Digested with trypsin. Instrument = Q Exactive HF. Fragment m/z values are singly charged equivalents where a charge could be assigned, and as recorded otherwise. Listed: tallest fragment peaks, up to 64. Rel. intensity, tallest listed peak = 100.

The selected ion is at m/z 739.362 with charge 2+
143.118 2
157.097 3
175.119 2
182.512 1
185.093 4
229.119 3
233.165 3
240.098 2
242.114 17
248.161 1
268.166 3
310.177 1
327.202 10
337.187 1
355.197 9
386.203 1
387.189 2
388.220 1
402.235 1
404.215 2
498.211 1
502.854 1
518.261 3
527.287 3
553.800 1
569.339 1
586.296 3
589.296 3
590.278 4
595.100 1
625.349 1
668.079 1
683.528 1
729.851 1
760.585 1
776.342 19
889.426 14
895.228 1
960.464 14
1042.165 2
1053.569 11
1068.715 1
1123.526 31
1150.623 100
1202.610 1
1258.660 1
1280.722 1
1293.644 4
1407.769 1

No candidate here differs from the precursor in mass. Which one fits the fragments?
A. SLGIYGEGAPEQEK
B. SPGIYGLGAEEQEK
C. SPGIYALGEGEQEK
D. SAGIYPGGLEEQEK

C. b and y ions matched in the spectrum: 1 for A, 8 for B, 12 for C and 3 for D.

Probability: 0.99
Annotation: a2 = 157.097, b2 = 185.093, b3 = 242.114, int PGI = 268.166, a4 = 327.202, b4-H2O = 337.187, b4 = 355.197, y3-H2O = 386.203, y3-NH3 = 387.189, y3 = 404.215, b5 = 518.261, b6 = 589.296, y5 = 590.278, y7 = 776.342, y8 = 889.426, y9 = 960.464, y10 = 1123.526, y12 = 1293.644